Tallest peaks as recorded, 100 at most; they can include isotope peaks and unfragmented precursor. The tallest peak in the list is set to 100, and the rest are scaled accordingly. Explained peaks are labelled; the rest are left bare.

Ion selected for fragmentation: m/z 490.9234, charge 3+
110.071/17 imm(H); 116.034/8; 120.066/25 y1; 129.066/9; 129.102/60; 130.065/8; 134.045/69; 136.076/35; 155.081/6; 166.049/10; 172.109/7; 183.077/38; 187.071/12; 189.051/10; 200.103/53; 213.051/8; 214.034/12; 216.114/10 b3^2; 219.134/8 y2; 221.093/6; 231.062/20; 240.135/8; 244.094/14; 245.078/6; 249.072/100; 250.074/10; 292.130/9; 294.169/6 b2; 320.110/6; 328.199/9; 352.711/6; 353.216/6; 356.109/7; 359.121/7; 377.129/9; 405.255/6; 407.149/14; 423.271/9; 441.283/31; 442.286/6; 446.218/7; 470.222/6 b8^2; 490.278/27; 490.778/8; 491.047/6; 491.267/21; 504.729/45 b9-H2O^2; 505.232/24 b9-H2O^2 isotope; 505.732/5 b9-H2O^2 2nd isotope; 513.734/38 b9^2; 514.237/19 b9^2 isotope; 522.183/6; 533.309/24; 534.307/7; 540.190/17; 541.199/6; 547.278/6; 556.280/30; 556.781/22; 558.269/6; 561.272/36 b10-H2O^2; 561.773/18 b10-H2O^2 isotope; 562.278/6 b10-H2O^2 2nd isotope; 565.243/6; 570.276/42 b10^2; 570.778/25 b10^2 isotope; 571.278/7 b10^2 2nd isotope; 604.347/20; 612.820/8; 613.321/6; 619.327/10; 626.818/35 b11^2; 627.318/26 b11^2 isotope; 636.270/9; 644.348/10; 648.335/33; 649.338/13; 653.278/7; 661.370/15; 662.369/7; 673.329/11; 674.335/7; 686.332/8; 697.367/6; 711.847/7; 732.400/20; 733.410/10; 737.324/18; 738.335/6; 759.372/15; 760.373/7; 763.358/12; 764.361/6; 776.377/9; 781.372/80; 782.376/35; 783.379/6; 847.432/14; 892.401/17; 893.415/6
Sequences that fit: {"HRHHGQEGSILVT": "99%"}
Molecular formula: C62H99N23O19
Calculated monoisotopic mass: 1469.7488 Da
Explained intensity: 24%
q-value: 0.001
Organism: Homo sapiens
Residues the ladder does not order: H1-R2, H4-G8
Another precursor seems to contribute: AQKIYGADD/2 at m/z 490.74, with y1 134.05, b2 200.10, y2 249.07, y3 320.11, b3 328.20, y4 377.13, b4 441.28, y5 540.19, b5 604.35, y6 653.28, b6 661.37, b7 732.40, y7 781.37, b8 847.43

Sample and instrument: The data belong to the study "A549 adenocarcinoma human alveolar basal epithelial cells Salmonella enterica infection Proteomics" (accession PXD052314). The study covers Escherichia coli and Homo sapiens. Experimental condition: strain: A549; material: cells. No protease was used to prepare these peptides. MS instrument: Orbitrap Exploris 480 | fragmentation: HCD.